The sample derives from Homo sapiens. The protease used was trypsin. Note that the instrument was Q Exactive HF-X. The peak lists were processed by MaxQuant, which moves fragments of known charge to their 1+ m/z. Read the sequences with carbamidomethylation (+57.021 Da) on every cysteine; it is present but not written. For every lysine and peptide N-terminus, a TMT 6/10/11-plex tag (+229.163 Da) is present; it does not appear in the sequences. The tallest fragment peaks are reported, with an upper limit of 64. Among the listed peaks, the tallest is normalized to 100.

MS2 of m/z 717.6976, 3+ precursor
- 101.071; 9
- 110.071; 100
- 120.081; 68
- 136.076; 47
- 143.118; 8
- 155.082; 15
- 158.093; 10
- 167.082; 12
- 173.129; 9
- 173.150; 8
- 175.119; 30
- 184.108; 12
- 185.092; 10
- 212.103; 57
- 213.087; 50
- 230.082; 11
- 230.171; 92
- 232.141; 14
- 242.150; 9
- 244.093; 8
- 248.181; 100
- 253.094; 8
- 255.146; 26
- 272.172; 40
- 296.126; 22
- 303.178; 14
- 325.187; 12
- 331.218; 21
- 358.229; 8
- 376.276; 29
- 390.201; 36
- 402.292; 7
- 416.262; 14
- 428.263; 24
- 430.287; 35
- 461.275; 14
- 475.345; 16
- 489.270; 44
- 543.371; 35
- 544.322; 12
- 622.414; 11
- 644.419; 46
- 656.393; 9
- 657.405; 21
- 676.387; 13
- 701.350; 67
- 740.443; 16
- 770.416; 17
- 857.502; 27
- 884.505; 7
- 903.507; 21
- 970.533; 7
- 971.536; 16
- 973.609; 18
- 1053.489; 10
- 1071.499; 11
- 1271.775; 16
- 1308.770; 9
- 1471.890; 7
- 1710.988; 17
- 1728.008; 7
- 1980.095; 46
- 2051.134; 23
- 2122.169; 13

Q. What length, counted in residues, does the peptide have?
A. Its length is 17 residues.

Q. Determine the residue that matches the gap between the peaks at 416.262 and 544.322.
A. Measured gap 128.060 versus residue mass 128.059: a match to glutamine (Q).

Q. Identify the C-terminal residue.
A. Residue: arginine (R).

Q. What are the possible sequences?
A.
1) CVPDPDTGLYM[Oxidation]LQLAGR [99%]

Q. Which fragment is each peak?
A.
230.171: whole tag
701.350: b4
136.076: Y immonium
489.270: b2
390.201: b1
175.119: y1
903.507: y8-CH4SO
657.405: y6
740.443: y7-CH4SO
232.141: y2
416.262: y4
303.178: y3
461.275: a2
544.322: y5
1071.499: b8
158.093: y1-NH3
1053.489: b8-H2O
101.071: Q immonium
242.150: internal LAG

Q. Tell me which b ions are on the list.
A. b1, b2, b4 and b8.